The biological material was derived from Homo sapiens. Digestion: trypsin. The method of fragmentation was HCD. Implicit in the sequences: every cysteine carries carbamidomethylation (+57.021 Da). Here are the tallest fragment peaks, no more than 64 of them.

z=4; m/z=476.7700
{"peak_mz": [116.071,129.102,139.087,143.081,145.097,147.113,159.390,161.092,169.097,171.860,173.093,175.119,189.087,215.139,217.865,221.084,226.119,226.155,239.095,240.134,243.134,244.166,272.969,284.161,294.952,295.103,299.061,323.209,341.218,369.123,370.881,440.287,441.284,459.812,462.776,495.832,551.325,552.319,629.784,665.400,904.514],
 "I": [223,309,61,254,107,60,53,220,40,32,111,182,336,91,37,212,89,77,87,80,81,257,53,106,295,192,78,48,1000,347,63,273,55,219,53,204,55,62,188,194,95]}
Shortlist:
1. STLEQKPSKPAAPQVPPK at M+1 | 65%
2. STLEQ(+0.98)KPSKPAAPQVPPK | 25%
Source protein: CD2-associated protein (CD2AP, Q9Y5K6) | Species: Homo sapiens | Observed mass: 1903.051 Da (M+1 peak)
Marked peaks for the leading candidate:
m/z 129.102: y1-H2O
m/z 147.113: y1
m/z 161.092: a2
m/z 189.087: b2
m/z 226.155: y2-H2O
m/z 240.134: internal-PAA
m/z 244.166: y2
m/z 284.161: b3-H2O
m/z 323.209: y3-H2O
m/z 341.218: y3
m/z 440.287: y4
m/z 441.284: internal-KPSK
m/z 551.325: y5-NH3
m/z 665.400: y6